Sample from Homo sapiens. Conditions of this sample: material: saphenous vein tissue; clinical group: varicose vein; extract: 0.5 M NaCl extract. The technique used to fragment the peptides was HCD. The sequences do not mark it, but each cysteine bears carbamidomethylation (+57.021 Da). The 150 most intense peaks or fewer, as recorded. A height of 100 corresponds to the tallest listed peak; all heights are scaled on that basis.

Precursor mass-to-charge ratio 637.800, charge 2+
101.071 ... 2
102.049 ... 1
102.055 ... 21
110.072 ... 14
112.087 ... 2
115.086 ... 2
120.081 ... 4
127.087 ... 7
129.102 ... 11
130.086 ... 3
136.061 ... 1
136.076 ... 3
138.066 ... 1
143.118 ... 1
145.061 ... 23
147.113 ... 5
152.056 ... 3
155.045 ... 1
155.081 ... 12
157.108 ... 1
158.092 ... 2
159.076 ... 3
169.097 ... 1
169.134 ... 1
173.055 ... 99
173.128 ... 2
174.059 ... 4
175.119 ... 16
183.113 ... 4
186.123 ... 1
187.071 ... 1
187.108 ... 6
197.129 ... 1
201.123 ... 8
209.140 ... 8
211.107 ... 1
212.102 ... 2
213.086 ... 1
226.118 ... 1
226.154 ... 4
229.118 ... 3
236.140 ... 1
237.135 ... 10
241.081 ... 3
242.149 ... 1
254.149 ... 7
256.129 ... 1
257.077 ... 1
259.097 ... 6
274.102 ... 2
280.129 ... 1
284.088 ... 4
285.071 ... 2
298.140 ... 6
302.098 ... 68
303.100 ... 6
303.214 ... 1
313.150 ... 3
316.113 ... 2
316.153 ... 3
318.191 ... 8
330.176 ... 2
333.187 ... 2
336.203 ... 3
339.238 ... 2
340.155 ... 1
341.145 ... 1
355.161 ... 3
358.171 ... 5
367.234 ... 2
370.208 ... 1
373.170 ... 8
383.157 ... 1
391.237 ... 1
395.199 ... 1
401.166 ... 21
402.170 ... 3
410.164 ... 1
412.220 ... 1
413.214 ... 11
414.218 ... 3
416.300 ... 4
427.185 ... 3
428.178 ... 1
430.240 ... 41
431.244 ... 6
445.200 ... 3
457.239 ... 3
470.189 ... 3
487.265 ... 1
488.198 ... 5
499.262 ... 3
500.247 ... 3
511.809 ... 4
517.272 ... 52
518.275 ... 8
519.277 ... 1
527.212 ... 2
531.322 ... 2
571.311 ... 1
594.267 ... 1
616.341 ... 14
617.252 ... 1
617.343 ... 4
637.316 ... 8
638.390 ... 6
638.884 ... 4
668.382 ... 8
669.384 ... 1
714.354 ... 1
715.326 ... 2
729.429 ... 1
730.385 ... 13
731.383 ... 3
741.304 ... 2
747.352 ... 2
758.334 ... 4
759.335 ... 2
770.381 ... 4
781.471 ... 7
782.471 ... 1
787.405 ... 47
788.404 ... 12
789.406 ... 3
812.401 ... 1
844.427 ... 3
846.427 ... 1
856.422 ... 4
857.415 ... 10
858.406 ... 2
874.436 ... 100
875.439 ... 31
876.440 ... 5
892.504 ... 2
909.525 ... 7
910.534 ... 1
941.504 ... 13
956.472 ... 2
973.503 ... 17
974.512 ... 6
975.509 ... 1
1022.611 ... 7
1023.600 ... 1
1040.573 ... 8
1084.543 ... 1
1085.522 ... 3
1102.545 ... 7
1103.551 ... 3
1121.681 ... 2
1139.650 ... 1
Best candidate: [Carbamyl]-EEVSGNVSPGTR
Confidence: secure, 99%
Calculated mass: 1273.5899 Da
Share of listed intensity explained: 75%
Cleavages seen: 10 of 11
Protein: Fibrinogen alpha chain (FGA, P02671)
Position in protein: 414-425
Observed mass: 1273.585 Da
Order taken from the database: G10-T11
Marked peaks: {"175.119": "y1", "333.187": "y3", "430.240": "y4", "517.272": "y5", "616.341": "y6", "730.385": "y7", "787.405": "y8", "874.436": "y9", "973.503": "y10", "1102.545": "y11", "173.055": "b1", "302.098": "b2", "401.166": "b3", "488.198": "b4", "758.334": "b7", "157.108": "y1-H2O", "158.092": "y1-NH3", "413.214": "y4-NH3", "499.262": "y5-H2O", "500.247": "y5-NH3", "770.381": "y8-NH3", "856.422": "y9-H2O", "857.415": "y9-NH3", "956.472": "y10-NH3", "1084.543": "y11-H2O", "1085.522": "y11-NH3", "284.088": "b2-H2O", "383.157": "b3-H2O", "470.189": "b4-H2O", "527.212": "b5-H2O", "741.304": "b7-NH3", "145.061": "a1", "274.102": "a2", "373.170": "a3", "127.087": "int PG-CO", "155.081": "int PG", "159.076": "int GT", "169.097": "int VS-H2O", "187.108": "int VS", "201.123": "int EV-CO", "211.107": "int EV-H2O", "229.118": "int EV", "256.129": "int PGT", "298.140": "int EVS-H2O", "316.153": "int EVS", "358.171": "int VSGN", "102.055": "immonium E", "112.087": "immonium R-NH3", "174.059": "b1 isotope", "303.100": "b2 isotope", "402.170": "b3 isotope", "414.218": "y4-NH3 isotope", "431.244": "y4 isotope", "518.275": "y5 isotope", "519.277": "y5 2nd isotope", "617.343": "y6 isotope", "731.383": "y7 isotope", "759.335": "b7 isotope", "788.404": "y8 isotope", "789.406": "y8 2nd isotope", "875.439": "y9 isotope", "876.440": "y9 2nd isotope", "974.512": "y10 isotope", "975.509": "y10 2nd isotope", "1103.551": "y11 isotope"}